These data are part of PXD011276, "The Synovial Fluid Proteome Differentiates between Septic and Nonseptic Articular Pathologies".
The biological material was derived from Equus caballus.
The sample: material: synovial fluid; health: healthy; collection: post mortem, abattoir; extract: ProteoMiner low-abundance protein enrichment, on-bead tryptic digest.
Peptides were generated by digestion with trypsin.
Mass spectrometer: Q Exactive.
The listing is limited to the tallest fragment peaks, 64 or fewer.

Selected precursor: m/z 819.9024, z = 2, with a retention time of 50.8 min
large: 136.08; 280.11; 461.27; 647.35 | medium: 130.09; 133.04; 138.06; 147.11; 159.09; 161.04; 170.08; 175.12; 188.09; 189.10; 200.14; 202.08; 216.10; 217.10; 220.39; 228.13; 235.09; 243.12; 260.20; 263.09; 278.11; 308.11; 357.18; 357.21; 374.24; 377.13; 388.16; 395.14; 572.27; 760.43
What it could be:
1) C[Carbamidomethyl]FSQENIIWSNLK 0.99
Molecular formula: C73H111N19O22S
Calculated mass: 1637.7872 Da
Precursor error: +1.9 ppm
Bond coverage: 8 of 12
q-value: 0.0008
Protein: Thrombospondin-4 (THBS4, F7E0P3)
Measured neutral mass: 1637.790 Da
Termini: one end was not made by the enzyme
Ion assignments:
ion	m/z
y1	147.11
y2	260.20
y3	374.24
y4	461.27
y5	647.35
y6	760.43
b2	308.11
b3	395.14
y1-NH3	130.09
y3-NH3	357.21
b3-H2O	377.13
a1	133.04
a2	280.11
int(NI-CO)	200.14
int(SN)	202.08
int(SQ)	216.10
int(NI)	228.13
int(ENI)	357.18
int(WSN)	388.16
W immonium	159.09